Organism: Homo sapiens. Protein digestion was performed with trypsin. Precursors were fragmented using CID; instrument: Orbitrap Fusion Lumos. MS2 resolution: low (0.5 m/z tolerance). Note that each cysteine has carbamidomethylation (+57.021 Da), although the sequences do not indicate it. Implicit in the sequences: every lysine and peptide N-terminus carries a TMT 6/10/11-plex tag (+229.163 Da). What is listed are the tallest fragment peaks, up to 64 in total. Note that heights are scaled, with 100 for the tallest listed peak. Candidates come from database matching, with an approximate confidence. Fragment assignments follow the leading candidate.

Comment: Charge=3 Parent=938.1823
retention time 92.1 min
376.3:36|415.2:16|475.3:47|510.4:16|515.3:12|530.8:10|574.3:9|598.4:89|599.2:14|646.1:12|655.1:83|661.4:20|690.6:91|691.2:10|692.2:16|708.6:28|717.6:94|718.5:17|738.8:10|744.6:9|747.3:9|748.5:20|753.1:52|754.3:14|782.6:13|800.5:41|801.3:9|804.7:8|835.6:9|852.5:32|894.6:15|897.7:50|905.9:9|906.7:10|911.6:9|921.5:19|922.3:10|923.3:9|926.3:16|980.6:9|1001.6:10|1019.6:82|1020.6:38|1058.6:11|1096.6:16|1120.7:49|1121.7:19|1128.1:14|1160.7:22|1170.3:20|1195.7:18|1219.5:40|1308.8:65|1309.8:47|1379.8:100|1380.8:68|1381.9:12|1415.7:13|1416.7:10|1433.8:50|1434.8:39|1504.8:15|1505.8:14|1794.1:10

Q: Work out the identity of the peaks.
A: 376.3 y1; 475.3 y2; 510.4 y8++; 515.3 b3; 598.4 b10++; 655.1 b11++; 661.4 y4; 690.6 b12++; 708.6 y12-H2O++; 717.6 y12++; 748.5 y5; 753.1 y13++; 782.6 b14++ or b6-H2O; 800.5 b6; 801.3 b6 iso1; 835.6 y6; 897.7 b16++; 980.6 b18-H2O++; 1001.6 y8-H2O; 1019.6 y8; 1020.6 y8 iso1; 1096.6 b9; 1120.7 y9; 1121.7 y9 iso1; 1160.7 b22-H2O++; 1195.7 b10; 1219.5 b23++; 1308.8 b11; 1309.8 b11 iso1; 1379.8 b12; 1380.8 b12 iso1; 1433.8 y12; 1434.8 y12 iso1; 1504.8 y13; 1505.8 y13 iso1; 1794.1 b16

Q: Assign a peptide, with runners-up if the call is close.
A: GLDPSTPAQVIAPSETPSSSSVVK
How sure: almost certain, 99%

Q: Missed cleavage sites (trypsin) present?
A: No.

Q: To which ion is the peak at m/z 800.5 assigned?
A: The m/z 800.5 peak is b6, meaning the first 6 residues (GLDPST), charge 1+.